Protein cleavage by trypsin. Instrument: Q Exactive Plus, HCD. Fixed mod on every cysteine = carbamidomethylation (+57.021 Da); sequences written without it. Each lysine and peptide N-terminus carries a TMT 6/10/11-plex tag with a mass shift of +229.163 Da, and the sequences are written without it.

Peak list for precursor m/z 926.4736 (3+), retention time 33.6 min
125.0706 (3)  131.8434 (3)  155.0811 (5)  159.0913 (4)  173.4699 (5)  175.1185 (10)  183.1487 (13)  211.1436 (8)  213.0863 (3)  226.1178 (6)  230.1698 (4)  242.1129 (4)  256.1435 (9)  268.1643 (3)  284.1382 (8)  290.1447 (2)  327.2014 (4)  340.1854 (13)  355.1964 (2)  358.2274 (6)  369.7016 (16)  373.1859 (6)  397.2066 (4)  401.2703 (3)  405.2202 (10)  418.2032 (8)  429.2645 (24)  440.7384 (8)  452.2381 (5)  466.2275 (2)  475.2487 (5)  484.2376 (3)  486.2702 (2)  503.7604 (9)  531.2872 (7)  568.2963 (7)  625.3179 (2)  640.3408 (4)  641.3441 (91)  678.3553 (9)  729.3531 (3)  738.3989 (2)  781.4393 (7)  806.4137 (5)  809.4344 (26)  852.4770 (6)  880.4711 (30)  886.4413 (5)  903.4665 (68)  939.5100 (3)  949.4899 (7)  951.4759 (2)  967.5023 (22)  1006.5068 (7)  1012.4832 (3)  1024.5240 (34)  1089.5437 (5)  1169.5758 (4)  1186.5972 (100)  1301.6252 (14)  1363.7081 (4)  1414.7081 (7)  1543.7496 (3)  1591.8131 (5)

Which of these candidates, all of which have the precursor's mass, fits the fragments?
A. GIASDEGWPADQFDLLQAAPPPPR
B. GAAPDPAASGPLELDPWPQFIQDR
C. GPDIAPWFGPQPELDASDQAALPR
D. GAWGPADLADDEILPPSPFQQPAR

B, i.e. GAAPDPAASGPLELDPWPQFIQDR.

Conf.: confident
Annotation: GP internal 155.0811, immonium W 159.0913, y1 175.1185, PL-CO internal 183.1487, PL internal 211.1436, PD internal 213.0863, PQ internal 226.1178, cleaved tag 230.1698, SGP internal 242.1129, PW-CO internal 256.1435, GPL internal 268.1643, PW internal 284.1382, y2 290.1447, PLE internal 340.1854, SGPL internal 355.1964, b2 358.2274, PQF internal 373.1859, GPLE internal 397.2066, a3 401.2703, y3 418.2032, b3 429.2645, y7++ 452.2381, PQFI internal 486.2702, y4 531.2872, PLELD internal 568.2963, b5 641.3441, y5 678.3553, PQFIQD internal 729.3531, b6 738.3989, a7 781.4393, y6 806.4137, b7 809.4344, a8 852.4770, b8 880.4711, y7-NH3 886.4413, y7 903.4665, a9 939.5100, b9 967.5023, b10-H2O 1006.5068, b10 1024.5240, y8 1089.5437, y9-NH3 1169.5758, y9 1186.5972, y10 1301.6252, b13 1363.7081, y11 1414.7081, y12 1543.7496, b15 1591.8131